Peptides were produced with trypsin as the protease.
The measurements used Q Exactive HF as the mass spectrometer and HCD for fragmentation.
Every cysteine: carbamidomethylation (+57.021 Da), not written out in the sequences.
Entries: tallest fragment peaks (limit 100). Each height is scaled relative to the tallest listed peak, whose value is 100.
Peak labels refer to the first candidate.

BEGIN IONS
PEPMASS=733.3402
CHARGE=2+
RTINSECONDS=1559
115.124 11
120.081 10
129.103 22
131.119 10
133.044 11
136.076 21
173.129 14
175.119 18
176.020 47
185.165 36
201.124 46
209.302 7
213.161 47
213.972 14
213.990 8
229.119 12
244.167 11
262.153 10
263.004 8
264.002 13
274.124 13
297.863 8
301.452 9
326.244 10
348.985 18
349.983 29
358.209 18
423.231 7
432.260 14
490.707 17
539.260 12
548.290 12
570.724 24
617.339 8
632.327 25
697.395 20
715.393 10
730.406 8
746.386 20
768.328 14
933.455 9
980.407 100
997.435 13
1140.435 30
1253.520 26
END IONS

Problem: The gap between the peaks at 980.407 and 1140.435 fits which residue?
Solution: Here the gap is 160.028, a match for cysteine (C) with carbamidomethylation with its residue mass of 160.031.

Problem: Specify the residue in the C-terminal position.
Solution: R, arginine.

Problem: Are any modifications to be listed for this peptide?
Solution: None.

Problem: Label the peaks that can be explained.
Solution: 175.119 y1 +R, 262.153 y2 +S, 539.260 y4 +YN, 768.328 y6 +ND, 980.407 y8 +PD, 490.707 y8++, 1140.435 y9 +C, 570.724 y9++, 1253.520 y10 +I, 213.161 b2 +VI, 326.244 b3 +I, 185.165 a2, 274.124 int IC, 133.044 imm C(cam), 136.076 imm Y

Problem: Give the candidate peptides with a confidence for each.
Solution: VIICPDNDYNSR
Confidence in the match: 0.99

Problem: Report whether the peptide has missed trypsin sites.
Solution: There are none.

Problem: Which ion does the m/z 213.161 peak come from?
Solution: m/z 213.161 = b2; the first 2 residues (VI), charge 1+.